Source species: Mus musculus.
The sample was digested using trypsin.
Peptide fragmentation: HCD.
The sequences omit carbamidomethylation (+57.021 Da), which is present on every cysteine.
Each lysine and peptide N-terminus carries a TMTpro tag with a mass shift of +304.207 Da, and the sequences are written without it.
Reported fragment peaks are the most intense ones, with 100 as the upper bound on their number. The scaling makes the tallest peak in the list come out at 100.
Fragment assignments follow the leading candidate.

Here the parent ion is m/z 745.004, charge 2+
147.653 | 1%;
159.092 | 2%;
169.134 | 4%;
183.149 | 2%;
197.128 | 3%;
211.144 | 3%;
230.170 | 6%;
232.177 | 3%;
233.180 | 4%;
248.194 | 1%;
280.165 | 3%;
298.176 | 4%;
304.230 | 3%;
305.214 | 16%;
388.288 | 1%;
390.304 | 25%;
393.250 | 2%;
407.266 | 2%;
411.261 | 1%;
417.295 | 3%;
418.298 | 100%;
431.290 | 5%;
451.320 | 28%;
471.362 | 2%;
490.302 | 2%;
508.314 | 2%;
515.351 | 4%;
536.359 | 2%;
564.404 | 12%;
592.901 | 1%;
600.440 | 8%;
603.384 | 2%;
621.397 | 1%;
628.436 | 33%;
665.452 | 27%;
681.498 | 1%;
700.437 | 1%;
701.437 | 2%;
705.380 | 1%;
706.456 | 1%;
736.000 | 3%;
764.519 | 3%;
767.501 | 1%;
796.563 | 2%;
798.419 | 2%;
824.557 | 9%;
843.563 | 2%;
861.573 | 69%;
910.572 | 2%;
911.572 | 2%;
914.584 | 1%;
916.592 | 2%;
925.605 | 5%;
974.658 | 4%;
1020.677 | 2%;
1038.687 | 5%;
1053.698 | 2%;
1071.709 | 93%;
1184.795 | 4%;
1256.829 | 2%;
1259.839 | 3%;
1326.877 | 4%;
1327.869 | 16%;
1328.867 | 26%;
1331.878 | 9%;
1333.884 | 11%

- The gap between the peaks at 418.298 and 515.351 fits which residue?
  The spacing of 97.053 matches proline (P), whose residue mass is 97.053.

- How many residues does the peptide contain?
  The peptide is 8 residues long.

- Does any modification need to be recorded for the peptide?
  No modification to report.

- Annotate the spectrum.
  y1 +K: 451.320
y2 +I: 564.404
y3 +T: 665.452
y4 +V: 764.519
y5 +P: 861.573
y5^2: 431.290
y6 +L: 974.658
y7 +P: 1071.709
y7^2: 536.359
b1 +L: 418.298
b2 +P: 515.351
b3 +L: 628.436
b5 +PV: 824.557
b6 +T: 925.605
b7 +I: 1038.687
y5-H2O: 843.563
y7-H2O: 1053.698
b7-H2O: 1020.677
a1: 390.304
a3: 600.440
a5: 796.563
p-H2O^2: 736.000
internal PV-CO: 169.134
internal PL-CO: 183.149
internal PV: 197.128
internal PL: 211.144
internal PVT-H2O: 280.165
internal PVT: 298.176
internal PLPV: 407.266
internal LPVT: 411.261
internal PLPVT: 508.314
internal PLPVTI: 621.397
intact tag: 305.214

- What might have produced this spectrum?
  LPLPVTIK (near certain)

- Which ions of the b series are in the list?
  b1, b2, b3, b5, b6 and b7.

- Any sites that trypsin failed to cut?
  Zero.